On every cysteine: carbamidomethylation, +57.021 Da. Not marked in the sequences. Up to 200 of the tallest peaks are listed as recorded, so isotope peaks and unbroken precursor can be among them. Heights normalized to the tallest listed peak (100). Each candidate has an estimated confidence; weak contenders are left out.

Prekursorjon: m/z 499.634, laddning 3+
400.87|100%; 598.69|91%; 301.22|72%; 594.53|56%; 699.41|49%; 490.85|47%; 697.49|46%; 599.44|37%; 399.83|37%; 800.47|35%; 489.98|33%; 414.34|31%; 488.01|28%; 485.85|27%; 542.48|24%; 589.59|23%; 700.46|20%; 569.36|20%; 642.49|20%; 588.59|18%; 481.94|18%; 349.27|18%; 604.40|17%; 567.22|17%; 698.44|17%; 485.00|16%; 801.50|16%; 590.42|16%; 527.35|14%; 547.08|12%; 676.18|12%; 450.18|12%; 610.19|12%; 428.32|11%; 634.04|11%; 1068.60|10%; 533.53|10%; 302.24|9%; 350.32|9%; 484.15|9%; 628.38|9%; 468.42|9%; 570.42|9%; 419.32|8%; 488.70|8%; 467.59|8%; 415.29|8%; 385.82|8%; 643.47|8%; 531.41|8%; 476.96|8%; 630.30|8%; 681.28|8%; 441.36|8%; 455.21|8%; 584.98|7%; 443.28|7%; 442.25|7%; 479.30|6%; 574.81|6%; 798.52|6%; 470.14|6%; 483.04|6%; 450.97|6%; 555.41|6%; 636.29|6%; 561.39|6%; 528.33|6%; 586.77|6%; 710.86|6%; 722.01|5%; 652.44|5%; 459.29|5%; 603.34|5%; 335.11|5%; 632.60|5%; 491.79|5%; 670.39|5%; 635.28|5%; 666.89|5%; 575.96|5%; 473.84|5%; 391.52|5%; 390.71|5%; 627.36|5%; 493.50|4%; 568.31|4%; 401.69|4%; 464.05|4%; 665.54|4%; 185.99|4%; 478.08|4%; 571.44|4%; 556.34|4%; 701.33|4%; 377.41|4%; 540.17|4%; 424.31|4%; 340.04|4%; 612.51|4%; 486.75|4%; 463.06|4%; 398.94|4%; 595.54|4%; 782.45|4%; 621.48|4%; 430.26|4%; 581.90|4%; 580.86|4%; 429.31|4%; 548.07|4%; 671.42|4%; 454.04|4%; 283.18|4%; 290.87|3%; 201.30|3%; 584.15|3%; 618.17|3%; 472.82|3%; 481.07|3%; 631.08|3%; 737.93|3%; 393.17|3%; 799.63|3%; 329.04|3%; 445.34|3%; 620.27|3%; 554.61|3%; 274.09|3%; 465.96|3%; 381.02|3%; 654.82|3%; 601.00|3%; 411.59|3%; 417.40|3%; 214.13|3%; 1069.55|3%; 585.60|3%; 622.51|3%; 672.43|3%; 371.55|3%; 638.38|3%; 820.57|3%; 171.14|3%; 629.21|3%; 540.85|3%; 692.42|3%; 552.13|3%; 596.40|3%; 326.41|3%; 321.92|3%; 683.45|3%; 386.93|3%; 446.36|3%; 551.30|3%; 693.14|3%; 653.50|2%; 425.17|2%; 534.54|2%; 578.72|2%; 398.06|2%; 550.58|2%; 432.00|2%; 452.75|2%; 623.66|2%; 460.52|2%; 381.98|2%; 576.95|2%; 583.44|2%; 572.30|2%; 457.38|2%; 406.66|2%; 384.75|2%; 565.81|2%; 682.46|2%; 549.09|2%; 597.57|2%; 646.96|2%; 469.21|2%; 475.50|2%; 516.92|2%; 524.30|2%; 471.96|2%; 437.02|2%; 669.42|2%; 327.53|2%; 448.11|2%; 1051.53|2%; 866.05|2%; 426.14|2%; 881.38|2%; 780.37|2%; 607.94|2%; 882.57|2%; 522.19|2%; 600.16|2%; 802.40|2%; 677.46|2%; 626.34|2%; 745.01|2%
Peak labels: y3 = 301.22, y4 = 414.34, y5 = 527.35, y6 = 642.49, y7 = 699.41, y8 = 800.47, y8^2 = 400.87, y9^2 = 450.18, b7 = 697.49, b7^2 = 349.27, b8 = 798.52, b8^2 = 399.83, b9^2 = 428.32, b10^2 = 485.85, b11^2 = 542.48, b12^2 = 598.69, b9-H2O^2 = 419.32, b11-H2O^2 = 533.53, b14^2 or y14-H2O^2 = 676.18, y4 M+1 = 415.29, y5 M+1 = 528.33, y6 M+1 = 643.47, b7 M+1 = 698.44, y7 M+1 = 700.46, b8 M+1 = 799.63, y8 M+1 = 801.50
Peptide call: KPTGTLVTGDLLPGK (confidence 0.99)
Molecular formula: C67H117N17O21 | Calculated mass: 1495.8610 Da | Measured neutral mass: 1495.880 Da | Order taken from the database: K1-L6, P13-K15

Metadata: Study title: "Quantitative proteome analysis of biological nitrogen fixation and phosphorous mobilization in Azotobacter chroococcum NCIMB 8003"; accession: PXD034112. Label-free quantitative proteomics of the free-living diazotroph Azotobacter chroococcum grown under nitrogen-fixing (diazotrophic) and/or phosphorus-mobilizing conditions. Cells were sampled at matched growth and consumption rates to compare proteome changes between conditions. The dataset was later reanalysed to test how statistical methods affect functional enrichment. Conditions of this sample: organism: Azotobacter chroococcum; strain: NCIMB 8003; material: cells. Proteins were digested with trypsin. Which instrument and fragmentation? Orbitrap Fusion and CID. The fragment scans are low resolution (about ±0.5 m/z).